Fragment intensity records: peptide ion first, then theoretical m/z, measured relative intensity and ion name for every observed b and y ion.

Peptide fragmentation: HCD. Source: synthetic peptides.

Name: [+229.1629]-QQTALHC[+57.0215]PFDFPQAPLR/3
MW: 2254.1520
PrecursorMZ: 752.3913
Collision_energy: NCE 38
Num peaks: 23
120.0811 5 F immonium
175.1190 11 y1
341.2057 2 y6++
358.2288 9 b1
385.2558 10 y3
454.7612 26 b6++
456.2929 6 y4
486.2874 9 b2
534.7766 14 b7++
584.3515 4 y5
587.3350 19 b3
594.3140 2 y10++
656.8371 2 b9++
658.3721 74 b4
681.4042 37 y6
714.3506 7 b10++
771.4562 100 b5
828.4727 55 y7
908.5151 10 b6
943.4996 15 y8
1068.5458 2 b7
1090.5680 7 y9
1187.6207 46 y10

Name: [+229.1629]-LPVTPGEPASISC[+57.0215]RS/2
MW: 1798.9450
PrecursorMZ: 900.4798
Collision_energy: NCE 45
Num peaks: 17
262.1510 7 y2
343.2543 100 b1
422.1816 9 y3
440.3070 20 b2
509.2137 10 y4
539.3754 18 b3
622.2977 9 y5
640.4232 14 b4
709.3298 9 y6
780.3669 4 y7
794.4974 2 b6
877.4196 48 y8
923.5400 5 b7
1063.4836 4 y10
1160.5365 17 y11
1261.5841 2 y12
1457.7053 5 y14

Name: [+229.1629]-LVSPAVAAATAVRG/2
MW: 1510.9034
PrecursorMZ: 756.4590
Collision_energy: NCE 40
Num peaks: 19
232.1404 5 y2
331.2088 5 y3
343.2543 100 b1
402.2459 6 y4
442.3227 43 b2
529.3547 29 b3
574.3307 4 y6
645.3679 4 y7
697.4446 31 b5
716.4050 11 y8
796.5130 15 b6
815.4734 5 y9
867.5501 10 b7
886.5105 4 y10
938.5872 7 b8
983.5632 37 y11
1009.6243 4 b9
1070.5953 35 y12
1169.6637 31 y13

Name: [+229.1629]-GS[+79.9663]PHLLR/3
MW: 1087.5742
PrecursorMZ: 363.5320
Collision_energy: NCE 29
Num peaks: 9
175.1190 35 y1
269.6766 45 y4++
287.1917 8 b1
288.2030 30 y2
318.2030 56 y5++
344.6545 12 b4++
401.2871 100 y3
454.1900 11 b2
538.3460 33 y4

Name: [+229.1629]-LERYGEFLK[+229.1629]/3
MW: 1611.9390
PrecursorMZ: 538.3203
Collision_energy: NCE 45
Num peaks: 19
314.7026 20 b3++
343.2543 35 b1
376.2757 100 y1
396.2343 1 b4++
424.7450 4 b5++
472.2969 36 b2
489.2663 20 b6++
489.3598 49 y2
562.8005 10 b7++
571.3320 5 y7++
619.3425 3 b8++
635.8533 2 y8++
636.4282 26 y3
765.4708 5 y4
848.4828 2 b5
977.5254 10 b6
985.5556 10 y6
1124.5938 5 b7
1237.6779 2 b8

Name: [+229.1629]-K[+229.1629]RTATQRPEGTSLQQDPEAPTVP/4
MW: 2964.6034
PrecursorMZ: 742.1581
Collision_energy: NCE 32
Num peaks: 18
116.0706 15 y1
215.1390 4 y2
413.2395 4 y4
629.0388 6 b13+++
671.7250 10 b14+++
710.3719 3 y7
714.4113 7 b15+++
752.7535 100 b16+++
763.9620 2 b9++
785.1044 2 b17+++
828.1187 48 b18+++
851.7977 41 b19+++
917.8312 8 b21+++
950.8540 1 b22+++
1007.0839 1 b14++
1128.6267 10 b16++
1241.6743 2 b18++
1277.1929 2 b19++

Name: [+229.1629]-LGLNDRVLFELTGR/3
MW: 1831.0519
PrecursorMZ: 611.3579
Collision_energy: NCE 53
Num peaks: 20
175.1190 96 y1
232.1404 24 y2
333.1881 22 y3
343.2543 60 b1
400.2757 100 b2
446.2722 43 y4
449.7690 36 b6++
499.3032 12 b7++
513.3598 42 b3
545.8220 4 y9++
555.8453 9 b8++
575.3148 20 y5
627.4027 21 b4
629.3795 5 b9++
693.9008 3 b10++
722.3832 23 y6
742.4297 35 b5
745.4097 2 y13++
835.4672 17 y7
934.5356 8 y8

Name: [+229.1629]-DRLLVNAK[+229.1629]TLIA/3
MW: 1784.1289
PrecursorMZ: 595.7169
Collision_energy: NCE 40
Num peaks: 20
203.1390 43 y2
251.1528 51 b2++
307.6948 26 b3++
345.1971 34 b1
364.2368 29 b4++
413.7710 17 b5++
470.7925 49 b6++
501.2982 9 b2
506.3111 37 b7++
684.9400 83 b8++
720.9768 20 y11++
727.4664 63 b4
735.4639 100 b9++
774.5287 17 y5
792.0059 43 b10++
826.5348 14 b5
845.5658 14 y6
940.5778 14 b6
959.6087 20 y7
1011.6149 23 b7

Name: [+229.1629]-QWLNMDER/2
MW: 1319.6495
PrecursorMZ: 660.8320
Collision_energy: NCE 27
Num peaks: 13
175.1190 14 y1
304.1616 100 y2
358.2288 12 b1
419.1885 1 y3
544.3081 6 b2
657.3922 7 b3
664.2719 2 y5
771.4351 5 b4
777.3560 2 y6
902.4756 3 b5
963.4353 7 y7
1017.5025 52 b6
1146.5452 5 b7

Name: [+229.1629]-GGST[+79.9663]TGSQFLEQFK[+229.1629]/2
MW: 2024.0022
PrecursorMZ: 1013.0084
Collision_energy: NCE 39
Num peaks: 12
287.1917 13 b1
344.2131 25 b2
376.2757 100 y1
431.2452 18 b3
523.3442 50 y2
651.4027 39 y3
780.4453 29 y4
893.5294 15 y5
1040.5978 16 y6
1255.6884 3 y8
1312.7098 7 y9
1413.7576 4 y10